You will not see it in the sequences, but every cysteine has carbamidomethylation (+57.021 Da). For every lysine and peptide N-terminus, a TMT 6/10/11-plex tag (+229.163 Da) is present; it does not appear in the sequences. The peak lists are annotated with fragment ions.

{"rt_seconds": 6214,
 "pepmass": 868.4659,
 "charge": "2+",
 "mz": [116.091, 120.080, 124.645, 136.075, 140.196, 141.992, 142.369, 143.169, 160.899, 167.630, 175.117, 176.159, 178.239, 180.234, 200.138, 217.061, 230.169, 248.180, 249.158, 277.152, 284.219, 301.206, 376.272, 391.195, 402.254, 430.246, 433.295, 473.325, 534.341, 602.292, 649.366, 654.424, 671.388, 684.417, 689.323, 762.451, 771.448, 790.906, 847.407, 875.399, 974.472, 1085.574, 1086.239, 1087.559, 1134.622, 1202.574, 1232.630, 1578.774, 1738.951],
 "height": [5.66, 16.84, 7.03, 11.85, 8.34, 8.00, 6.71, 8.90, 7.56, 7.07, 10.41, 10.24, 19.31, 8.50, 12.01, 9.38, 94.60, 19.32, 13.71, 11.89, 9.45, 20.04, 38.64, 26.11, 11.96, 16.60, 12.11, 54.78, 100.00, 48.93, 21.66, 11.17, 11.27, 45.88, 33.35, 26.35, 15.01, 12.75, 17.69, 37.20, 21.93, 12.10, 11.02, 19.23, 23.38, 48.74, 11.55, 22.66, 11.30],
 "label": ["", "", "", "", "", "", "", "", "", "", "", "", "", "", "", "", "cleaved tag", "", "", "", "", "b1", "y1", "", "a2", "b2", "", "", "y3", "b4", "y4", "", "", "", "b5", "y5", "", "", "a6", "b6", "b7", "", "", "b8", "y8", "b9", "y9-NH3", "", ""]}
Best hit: AEGDSWVLN[+0.9840]GTK - very strong
Modified residues: deamidation on N9; Formula: C71[13C]8H124N16[15N]2O25; Intensity explained: 56%; From protein: short-chain acyl-CoA dehydrogenase (ACADS, A0ABI7YVI9); Residues whose order the peaks leave open: G3-D4, G10-T11

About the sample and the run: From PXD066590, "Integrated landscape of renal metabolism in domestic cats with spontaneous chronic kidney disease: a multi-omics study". The sample comes from Felis catus. The sample: material: kidney cortex. Digest: trypsin. Instrument | Orbitrap Fusion Lumos.